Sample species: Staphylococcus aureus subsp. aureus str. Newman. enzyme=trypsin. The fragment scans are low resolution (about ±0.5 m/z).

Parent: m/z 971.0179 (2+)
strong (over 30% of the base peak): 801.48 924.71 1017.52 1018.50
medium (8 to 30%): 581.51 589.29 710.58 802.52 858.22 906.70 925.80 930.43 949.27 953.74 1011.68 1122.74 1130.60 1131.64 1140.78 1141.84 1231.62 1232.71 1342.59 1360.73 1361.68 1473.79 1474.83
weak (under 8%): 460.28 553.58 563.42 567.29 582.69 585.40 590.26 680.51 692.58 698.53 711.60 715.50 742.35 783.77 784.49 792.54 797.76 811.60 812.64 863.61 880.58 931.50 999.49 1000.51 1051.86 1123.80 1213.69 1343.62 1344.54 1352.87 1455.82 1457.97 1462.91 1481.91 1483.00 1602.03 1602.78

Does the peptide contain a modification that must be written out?
No reportable modification.

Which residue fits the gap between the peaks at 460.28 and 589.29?
Subtraction gives 129.01, which matches the residue mass of glutamate (E) (129.04).

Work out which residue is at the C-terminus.
Arginine (R).

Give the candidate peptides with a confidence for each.
LIIKLETISEPDENGNR
Estimated probability: 99%

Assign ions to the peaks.
460.28 y4, 589.29 y5, 801.48 y7, 930.43 y8, 1017.52 y9, 1130.60 y10, 1231.62 y11, 1360.73 y12, 1473.79 y13, 858.22 y15++, 581.51 b5, 710.58 b6, 811.60 b7, 924.71 b8, 1011.68 b9, 1140.78 b10, 1352.87 b12, 1481.91 b13, 784.49 y7-NH3, 999.49 y9-H2O, 1213.69 y11-H2O, 1342.59 y12-H2O, 1455.82 y13-H2O, 563.42 b5-H2O, 692.58 b6-H2O, 906.70 b8-H2O, 1122.74 b10-H2O, 553.58 a5, 582.69 b5 13C, 590.26 y5 13C, 711.60 b6 13C, 802.52 y7 13C, 925.80 b8 13C, 931.50 y8 13C, 1018.50 y9 13C, 1131.64 y10 13C, 1141.84 b10 13C, 1232.71 y11 13C, 1361.68 y12 13C, 1474.83 y13 13C, 1483.00 b13 13C

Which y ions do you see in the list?
y4, y5, y7, y8, y9, y10, y11, y12, y13 and y15.